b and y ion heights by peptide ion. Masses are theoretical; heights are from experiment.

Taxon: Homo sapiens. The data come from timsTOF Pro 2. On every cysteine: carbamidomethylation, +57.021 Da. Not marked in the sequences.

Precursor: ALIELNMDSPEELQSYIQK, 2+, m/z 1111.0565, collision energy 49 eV
275.171	69	y2+
388.255	77	y3+
427.255	48	b4+
540.339	88	b5+
551.319	78	y4+
638.351	45	y5+
654.382	52	b6+
766.409	100	y6+
785.423	81	b7+
879.493	54	y7+
900.450	35	b8+
987.482	62	b9+
1008.536	39	y8+
1084.534	48	b10+
1213.577	43	b11+
1234.631	63	y10+
1321.663	36	y11+
1342.620	61	b12+
1436.690	20	y12+
1583.762	9	b14+

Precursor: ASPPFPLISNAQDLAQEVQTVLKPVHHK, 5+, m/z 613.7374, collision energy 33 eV
353.182	97	b4+
500.250	67	b5+
617.352	68	y5+
710.387	77	b7+
807.460	93	y14++
864.002	100	y15++
957.599	45	y8+
1021.063	48	y18++
1058.647	62	y9+

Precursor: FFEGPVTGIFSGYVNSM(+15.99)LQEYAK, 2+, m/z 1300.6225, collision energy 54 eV
510.256	22	y4+
638.314	39	y5+
677.329	100	b6+
778.377	54	b7+
835.398	87	b8+
948.483	70	b9+
1095.551	58	b10+

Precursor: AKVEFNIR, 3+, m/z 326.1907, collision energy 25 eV
288.203	73	y2+
299.208	59	b3+
402.246	95	y3+
428.250	58	b4+
549.314	100	y4+
678.357	33	y5+
777.425	30	y6+

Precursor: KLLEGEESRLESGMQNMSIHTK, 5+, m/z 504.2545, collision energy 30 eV
248.160	32	y2+
271.171	93	b5++
355.270	31	b3+
358.692	71	y6++
385.219	26	y3+
479.742	65	y8++
484.313	54	b4+
498.303	69	y4+
541.334	82	b5+
545.263	60	y9++
573.773	40	y10++
585.336	79	y5+
642.843	61	b11++
670.377	46	b6+
681.811	57	y12++
714.870	84	b13++
716.376	61	y6+
830.419	100	y7+
844.420	40	b15++
886.452	44	b8+
924.441	61	y16++
958.477	6	y8+
988.962	6	y17++
1017.473	49	y18++
1089.518	30	y9+
1155.637	7	b10+